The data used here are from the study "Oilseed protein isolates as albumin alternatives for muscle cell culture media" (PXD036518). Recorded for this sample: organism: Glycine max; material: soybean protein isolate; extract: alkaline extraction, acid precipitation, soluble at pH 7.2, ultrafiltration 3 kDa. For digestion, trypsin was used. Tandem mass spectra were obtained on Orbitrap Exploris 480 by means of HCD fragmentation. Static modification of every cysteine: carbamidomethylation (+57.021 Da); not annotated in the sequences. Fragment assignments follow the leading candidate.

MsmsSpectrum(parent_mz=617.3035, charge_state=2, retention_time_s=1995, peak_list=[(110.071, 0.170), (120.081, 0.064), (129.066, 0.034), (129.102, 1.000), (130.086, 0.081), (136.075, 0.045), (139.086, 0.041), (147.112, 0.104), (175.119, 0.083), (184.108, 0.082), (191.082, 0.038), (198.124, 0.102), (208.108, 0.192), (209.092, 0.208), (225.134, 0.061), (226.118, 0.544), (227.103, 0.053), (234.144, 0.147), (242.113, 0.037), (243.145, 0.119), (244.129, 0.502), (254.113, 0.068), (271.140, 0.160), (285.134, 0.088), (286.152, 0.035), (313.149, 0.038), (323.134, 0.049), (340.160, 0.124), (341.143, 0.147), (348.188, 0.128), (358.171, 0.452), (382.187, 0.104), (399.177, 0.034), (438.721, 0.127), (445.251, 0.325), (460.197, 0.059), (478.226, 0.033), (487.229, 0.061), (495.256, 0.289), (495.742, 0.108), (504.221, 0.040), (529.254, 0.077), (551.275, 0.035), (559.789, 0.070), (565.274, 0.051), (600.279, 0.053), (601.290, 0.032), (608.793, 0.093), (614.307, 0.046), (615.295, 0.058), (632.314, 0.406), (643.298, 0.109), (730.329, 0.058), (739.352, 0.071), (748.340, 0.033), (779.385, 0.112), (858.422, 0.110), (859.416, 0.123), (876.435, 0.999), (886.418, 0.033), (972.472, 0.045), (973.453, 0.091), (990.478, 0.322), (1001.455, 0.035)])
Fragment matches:
147.112  y1 +K
234.144  y2 +S
348.188  y3 +N
495.256  y4 +F
632.314  y5 +H
779.385  y6 +F
876.435  y7 +P
438.721  y7^2+
990.478  y8 +N
495.742  y8^2+
559.789  y9^2+ +K
244.129  b2 +N(deam)K
358.171  b3 +N
739.352  b6 +PFH
886.418  b7 +F
129.102  y1-H2O
130.086  y1-NH3
478.226  y4-NH3
614.307  y5-H2O
858.422  y7-H2O
859.416  y7-NH3
972.472  y8-H2O
973.453  y8-NH3
487.229  y8-NH3^2+
551.275  y9-NH3^2+
226.118  b2-H2O
227.103  b2-NH3
340.160  b3-H2O
341.143  b3-NH3
608.793  precursor-NH3^2+
243.145  int KN
285.134  int FH
382.187  int PFH
399.177  int HFN
529.254  int PFHF
643.298  int PFHFN
730.329  int PFHFNS
110.071  immonium H
120.081  immonium F
Proposed sequence: N(deam)KNPFHFNSK (very strong, 99%)
Elemental formula: C56H80N16O16
Calculated monoisotopic mass: 1232.5938 Da
Mass error: -1.1 ppm
Share of listed intensity explained: 79%
Bond coverage: 9 of 9
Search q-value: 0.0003
Precursor neutral mass: 1232.592 Da
Order not shown by the fragments: none